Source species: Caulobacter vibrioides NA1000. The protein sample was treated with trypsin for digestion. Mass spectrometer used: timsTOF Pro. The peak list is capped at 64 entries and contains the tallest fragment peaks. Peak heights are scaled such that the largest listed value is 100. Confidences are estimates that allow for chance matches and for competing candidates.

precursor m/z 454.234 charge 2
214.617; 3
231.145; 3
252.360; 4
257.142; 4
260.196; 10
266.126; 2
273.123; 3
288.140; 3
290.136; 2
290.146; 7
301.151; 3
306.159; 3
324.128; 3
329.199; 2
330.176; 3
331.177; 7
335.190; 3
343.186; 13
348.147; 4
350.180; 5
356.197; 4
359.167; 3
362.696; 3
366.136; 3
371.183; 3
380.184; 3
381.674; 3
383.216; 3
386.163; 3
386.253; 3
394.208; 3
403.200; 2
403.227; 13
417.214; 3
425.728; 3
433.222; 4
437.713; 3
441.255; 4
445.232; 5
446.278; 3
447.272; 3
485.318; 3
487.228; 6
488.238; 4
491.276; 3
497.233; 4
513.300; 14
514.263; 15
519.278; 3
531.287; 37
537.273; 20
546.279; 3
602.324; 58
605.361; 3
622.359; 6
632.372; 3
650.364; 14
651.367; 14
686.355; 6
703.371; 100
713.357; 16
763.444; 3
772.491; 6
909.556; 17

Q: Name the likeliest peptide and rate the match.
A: GFTAQIDR
Est. probability: 0.99

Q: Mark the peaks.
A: y4-H2O++ at 257.14, y2-NH3 at 273.12, y2 at 290.15, int TAQ at 301.15, y6-H2O++ at 343.19, b4-H2O at 359.17, y3 at 403.23, y7-NH3++ at 417.21, y7++ at 425.73, precursor-H2O++ at 445.23, b5-H2O at 487.23, y4-NH3 at 514.26, y4 at 531.29, y5 at 602.32, y6-NH3 at 686.36, y6 at 703.37